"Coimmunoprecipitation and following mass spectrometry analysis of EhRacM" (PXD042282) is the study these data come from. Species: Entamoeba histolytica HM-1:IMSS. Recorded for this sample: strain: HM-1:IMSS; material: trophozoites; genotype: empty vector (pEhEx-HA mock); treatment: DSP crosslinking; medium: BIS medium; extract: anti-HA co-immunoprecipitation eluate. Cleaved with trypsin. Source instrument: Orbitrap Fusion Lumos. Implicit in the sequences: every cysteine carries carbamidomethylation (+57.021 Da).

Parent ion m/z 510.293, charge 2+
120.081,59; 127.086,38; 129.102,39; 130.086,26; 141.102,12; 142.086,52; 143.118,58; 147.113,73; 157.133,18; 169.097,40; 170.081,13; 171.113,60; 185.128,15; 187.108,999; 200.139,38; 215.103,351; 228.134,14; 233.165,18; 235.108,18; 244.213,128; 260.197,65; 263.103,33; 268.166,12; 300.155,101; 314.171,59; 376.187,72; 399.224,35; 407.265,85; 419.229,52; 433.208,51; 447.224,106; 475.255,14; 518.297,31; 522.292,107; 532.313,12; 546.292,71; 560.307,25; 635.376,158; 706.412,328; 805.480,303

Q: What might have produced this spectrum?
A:
1. DVVAIDFIK [near certain, 99%]

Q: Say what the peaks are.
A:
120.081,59 [immonium F]; 127.086,38 [?]; 129.102,39 [y1-H2O]; 130.086,26 [y1-NH3]; 141.102,12 [?]; 142.086,52 [?]; 143.118,58 [int VA-CO]; 147.113,73 [y1]; 157.133,18 [int AI-CO]; 169.097,40 [?]; 170.081,13 [?]; 171.113,60 [int VA]; 185.128,15 [int AI]; 187.108,999 [a2]; 200.139,38 [?]; 215.103,351 [b2]; 228.134,14 [?]; 233.165,18 [?]; 235.108,18 [int DF-CO]; 244.213,128 [?]; 260.197,65 [y2]; 263.103,33 [int DF]; 268.166,12 [?]; 300.155,101 [int AID]; 314.171,59 [b3]; 376.187,72 [int IDF]; 399.224,35 [int VAID]; 407.265,85 [y3]; 419.229,52 [?]; 433.208,51 [?]; 447.224,106 [int AIDF]; 475.255,14 [?]; 518.297,31 [?]; 522.292,107 [y4]; 532.313,12 [?]; 546.292,71 [?]; 560.307,25 [?]; 635.376,158 [y5]; 706.412,328 [y6]; 805.480,303 [y7]

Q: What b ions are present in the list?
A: b2 and b3.

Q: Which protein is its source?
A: Small ribosomal subunit protein eS19 (RPS19, O15631), residues 9 to 17 (other genes whose proteins hold it: 1).